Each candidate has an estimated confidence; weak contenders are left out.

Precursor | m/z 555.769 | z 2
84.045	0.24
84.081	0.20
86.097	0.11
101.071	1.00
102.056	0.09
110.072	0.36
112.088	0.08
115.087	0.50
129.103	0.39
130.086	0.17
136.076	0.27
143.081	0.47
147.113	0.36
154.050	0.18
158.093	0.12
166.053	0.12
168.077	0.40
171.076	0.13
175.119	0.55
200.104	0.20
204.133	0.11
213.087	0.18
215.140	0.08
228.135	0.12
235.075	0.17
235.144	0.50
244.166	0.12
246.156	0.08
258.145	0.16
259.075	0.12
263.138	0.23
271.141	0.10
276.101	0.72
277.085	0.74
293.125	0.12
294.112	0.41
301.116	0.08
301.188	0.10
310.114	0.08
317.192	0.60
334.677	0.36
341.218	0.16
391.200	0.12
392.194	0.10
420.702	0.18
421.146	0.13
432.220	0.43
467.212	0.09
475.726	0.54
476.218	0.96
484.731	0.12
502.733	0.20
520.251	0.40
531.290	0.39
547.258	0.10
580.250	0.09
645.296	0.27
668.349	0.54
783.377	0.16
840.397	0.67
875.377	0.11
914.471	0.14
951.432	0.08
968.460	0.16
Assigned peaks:
- immonium Q, 101.071
- y9-NH3(2+), 476.218
- y8, 840.397
- y3, 317.192
- y1, 175.119
- y9-H2O(2+), 475.726
- y6, 668.349
- a2, 115.087
- b2, 143.081
- y4, 432.220
- y10(2+), 520.251
- y5, 531.290
- y6(2+), 334.677
- immonium H, 110.072
- immonium Q-NH3, 84.045
- AQ internal, 200.104
- y8(2+), 420.702
- y9, 968.460
- y7, 783.377
- y9(2+), 484.731
- y1-NH3, 158.093
- y7(2+), 392.194
- b3, 271.141
- precursor-NH3(2+), 547.258
- b6, 580.250
- y9-NH3, 951.432
- y2, 246.156
- GDH internal, 310.114
- QGD internal, 301.116
- immonium R-NH3, 112.088
Candidate sequences:
1. AAQGDHVDAAR, probability 99%
Modifications: none
Calculated mass: 1109.5214 Da
Bonds covered: 10 of 10
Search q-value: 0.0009
Protein's organism: Caenorhabditis elegans
Measured neutral mass: 1109.523 Da
Cleavage: one end was not made by the enzyme
Residues whose order the peaks leave open: none

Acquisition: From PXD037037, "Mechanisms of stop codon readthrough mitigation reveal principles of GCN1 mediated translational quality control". Organisms in this study: Caenorhabditis elegans and Homo sapiens. Worm lysates were used for GFP-Trap or UV-crosslinked biotinylated-probe mRNA pull-down. Bound proteins were digested on-bead with the iST kit (trypsin) and measured label-free on a Q Exactive HF. Digestion of the proteins employed trypsin. Spectra were recorded on Q Exactive HF using HCD fragmentation.